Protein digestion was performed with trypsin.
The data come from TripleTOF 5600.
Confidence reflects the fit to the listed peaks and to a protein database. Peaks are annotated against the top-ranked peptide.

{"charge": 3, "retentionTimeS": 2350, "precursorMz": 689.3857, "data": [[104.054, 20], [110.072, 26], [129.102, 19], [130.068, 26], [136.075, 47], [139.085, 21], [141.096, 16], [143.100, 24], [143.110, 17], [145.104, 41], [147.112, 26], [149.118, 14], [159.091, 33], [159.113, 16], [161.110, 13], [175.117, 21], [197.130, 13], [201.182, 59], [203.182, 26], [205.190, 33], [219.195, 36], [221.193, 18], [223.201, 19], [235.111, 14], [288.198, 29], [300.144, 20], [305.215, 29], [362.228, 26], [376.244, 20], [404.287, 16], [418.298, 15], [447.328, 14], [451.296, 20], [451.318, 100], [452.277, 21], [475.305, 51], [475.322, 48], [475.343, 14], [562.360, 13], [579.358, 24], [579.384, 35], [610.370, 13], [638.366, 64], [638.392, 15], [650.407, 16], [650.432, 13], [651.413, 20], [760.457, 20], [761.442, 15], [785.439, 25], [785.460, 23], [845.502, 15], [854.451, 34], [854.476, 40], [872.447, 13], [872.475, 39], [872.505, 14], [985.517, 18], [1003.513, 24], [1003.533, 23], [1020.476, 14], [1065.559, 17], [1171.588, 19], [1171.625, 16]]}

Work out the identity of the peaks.
451.318 (y1 +K(+304.21)), 579.384 (y3 +GA), 650.407 (y4 +A), 362.228 (b1 +(+304.21)-G), 475.322 (b2 +I), 638.392 (b3 +Y), 785.460 (b4 +F), 872.475 (b5 +S), 1003.513 (b6 +M), 562.360 (y3-NH3), 761.442 (y5-NH3), 854.476 (b5-H2O), 985.517 (b6-H2O), 1171.625 (b8-H2O), 447.328 (a2), 104.054 (immonium M), 136.075 (immonium Y), 305.215 (tag ion)

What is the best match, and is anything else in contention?
(+304.21)-GIYFSMVSVQAGAK(+304.21)
Estimated confidence: high, 99%
Other contenders: none close

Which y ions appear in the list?
y1, y3 and y4.

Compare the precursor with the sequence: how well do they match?
Using the theoretical m/z of 689.3903, one obtains an error of -6.7 ppm.

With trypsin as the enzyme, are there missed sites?
Zero missed sites.

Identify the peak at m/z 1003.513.
Peak m/z 1003.513 -> b6: the first 6 residues (GIYFSM), charge 1+.